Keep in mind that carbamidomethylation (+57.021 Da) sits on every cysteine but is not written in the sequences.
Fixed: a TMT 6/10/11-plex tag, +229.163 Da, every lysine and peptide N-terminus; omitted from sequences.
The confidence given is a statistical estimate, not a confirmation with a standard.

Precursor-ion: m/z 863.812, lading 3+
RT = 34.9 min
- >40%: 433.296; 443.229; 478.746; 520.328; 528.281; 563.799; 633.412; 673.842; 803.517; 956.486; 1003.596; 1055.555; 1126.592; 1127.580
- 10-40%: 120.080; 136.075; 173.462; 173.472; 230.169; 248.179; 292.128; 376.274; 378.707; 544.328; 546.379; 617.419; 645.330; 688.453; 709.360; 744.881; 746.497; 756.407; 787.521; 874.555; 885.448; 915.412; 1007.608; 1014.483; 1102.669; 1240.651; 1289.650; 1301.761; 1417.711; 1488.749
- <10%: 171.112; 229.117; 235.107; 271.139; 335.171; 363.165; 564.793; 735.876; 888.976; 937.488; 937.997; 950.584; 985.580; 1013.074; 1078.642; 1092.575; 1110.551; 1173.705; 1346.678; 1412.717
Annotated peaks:
376.274: y1
433.296: y2
520.328: y3
633.412: y4
746.497: y5
803.517: y6
874.555: y7
544.328: b3
756.407: b5
885.448: b6
956.486: b7
1055.555: b8
1126.592: b9
1289.650: b10
1346.678: b11
1417.711: b12
1488.749: b13
985.580: y8-NH3
171.112: AV internal
235.107: AY internal
292.128: AYG internal
363.165: AYGA internal
136.075: Y immonium
230.169: tag ion
Plausible peptides: {"SINPDEAVAYGAAVQAGILSGK": "99%"}
Modified residues: only the fixed ones; Calculated monoisotopic mass: 2588.4216 Da; Explained intensity: 48%; Cleavages seen: 17 of 21; Taxon: Chaetomium thermophilum; Measured neutral mass: 2588.414 Da

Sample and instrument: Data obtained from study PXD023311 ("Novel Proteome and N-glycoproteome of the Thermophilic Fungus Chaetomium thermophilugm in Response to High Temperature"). Species: Thermochaetoides thermophila. Experimental condition: strain: CGMCC 3.17990; material: mycelium; medium: CCM medium; time: 3 days growth; temperature: 30, 50 and 55 °C mixed in one TMT set; fraction: 3. enzyme=trypsin. The fragmentation method was HCD, and the measurements were made on Q Exactive Plus.